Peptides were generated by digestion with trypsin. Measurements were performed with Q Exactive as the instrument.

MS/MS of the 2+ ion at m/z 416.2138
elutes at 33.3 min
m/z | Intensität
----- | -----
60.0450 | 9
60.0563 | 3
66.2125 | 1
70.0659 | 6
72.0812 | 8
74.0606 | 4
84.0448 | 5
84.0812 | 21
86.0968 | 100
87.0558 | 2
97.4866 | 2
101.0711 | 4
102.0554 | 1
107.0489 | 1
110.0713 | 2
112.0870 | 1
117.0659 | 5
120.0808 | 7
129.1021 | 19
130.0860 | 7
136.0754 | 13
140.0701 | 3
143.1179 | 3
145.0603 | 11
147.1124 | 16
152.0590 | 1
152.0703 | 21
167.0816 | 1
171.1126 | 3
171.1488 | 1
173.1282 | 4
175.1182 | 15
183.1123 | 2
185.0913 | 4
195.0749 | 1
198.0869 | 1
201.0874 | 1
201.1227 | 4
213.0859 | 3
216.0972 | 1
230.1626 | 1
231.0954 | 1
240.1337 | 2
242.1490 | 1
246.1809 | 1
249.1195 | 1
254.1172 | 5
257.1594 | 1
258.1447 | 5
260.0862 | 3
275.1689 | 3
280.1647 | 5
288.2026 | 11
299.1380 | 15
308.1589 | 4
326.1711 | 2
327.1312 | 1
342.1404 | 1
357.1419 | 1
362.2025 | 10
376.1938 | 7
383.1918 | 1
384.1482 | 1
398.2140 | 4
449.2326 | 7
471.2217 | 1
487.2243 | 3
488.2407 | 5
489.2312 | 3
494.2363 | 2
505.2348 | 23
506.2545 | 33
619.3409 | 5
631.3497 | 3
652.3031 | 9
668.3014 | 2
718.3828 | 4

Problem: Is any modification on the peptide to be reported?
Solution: Affirmative: cyclisation to pyroglutamate on the N-terminus.

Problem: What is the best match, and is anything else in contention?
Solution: (pyro)-QTLGSSQK, probability 0.99

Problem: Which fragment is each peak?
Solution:
imm. S: 60.0450
imm. T: 74.0606
a1: 84.0448
imm. K-NH3: 84.0812
imm. L/I: 86.0968
imm. Q: 101.0711
internal-GS-CO: 117.0659
y1-H2O: 129.1021
y1-NH3: 130.0860
internal-LG-CO: 143.1179
internal-GS: 145.0603
y1: 147.1124
internal-LG: 171.1126
a2: 185.0913
b2-H2O: 195.0749
internal-SQ-H2O: 198.0869
b2: 213.0859
internal-SQ: 216.0972
y2-H2O: 257.1594
y2-NH3: 258.1447
y2: 275.1689
b3-H2O: 308.1589
b3: 326.1711
y3: 362.2025
b4: 383.1918
y4: 449.2326
y5-H2O: 488.2407
y5-NH3: 489.2312
y5: 506.2545
y6: 619.3409

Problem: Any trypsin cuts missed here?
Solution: Missed sites: 0.

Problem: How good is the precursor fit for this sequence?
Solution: Referenced to the computed m/z of 416.2140, the error is -0.4 ppm.

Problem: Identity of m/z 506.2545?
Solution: The peak at m/z 506.2545 is assigned to y5, which represents the last 5 residues (GSSQK), charge 1+.